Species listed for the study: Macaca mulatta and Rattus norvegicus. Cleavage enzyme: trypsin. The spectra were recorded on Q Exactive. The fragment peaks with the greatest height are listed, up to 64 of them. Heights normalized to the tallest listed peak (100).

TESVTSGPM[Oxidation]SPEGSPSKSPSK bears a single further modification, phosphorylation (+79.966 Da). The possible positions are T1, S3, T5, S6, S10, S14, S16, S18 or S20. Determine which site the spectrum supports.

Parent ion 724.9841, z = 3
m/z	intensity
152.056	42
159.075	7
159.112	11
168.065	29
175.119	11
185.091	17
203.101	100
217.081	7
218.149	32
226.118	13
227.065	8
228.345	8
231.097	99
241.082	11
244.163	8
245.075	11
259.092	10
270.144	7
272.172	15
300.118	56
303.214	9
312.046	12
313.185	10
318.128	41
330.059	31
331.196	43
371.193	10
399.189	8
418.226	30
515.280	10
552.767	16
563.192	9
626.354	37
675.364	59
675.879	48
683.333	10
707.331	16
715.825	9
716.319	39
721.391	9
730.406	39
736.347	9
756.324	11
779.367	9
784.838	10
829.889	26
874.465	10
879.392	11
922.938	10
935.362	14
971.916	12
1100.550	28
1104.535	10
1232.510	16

y14^2 at 756.324 and y15^2 at 784.838: consistent with S10, not with S6. The modification must be on S10, not on S14, to fit y9 at 874.465 and y11 at 1100.550. Putting the modification on S10 matches y14^2 at 756.324 and y15^2 at 784.838; putting it on T5 does not. Modification site S10, peptide TESVTSGPM[Oxidation]S[Phospho]PEGSPSKSPSK.

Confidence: secure, 98%
Matched peaks: 185.091 int SP, 203.101 a2, 217.081 int ES, 231.097 b2, 300.118 b3-H2O, 313.185 y3-H2O, 318.128 b3, 331.196 y3, 399.189 b4-H2O, 418.226 y4, 707.331 y14-H3PO4^2, 730.406 y7, 756.324 y14^2, 779.367 y16-H3PO4^2, 784.838 y15^2, 829.889 y17-H3PO4^2, 874.465 y9, 922.938 y19-H3PO4^2, 971.916 y19^2, 1100.550 y11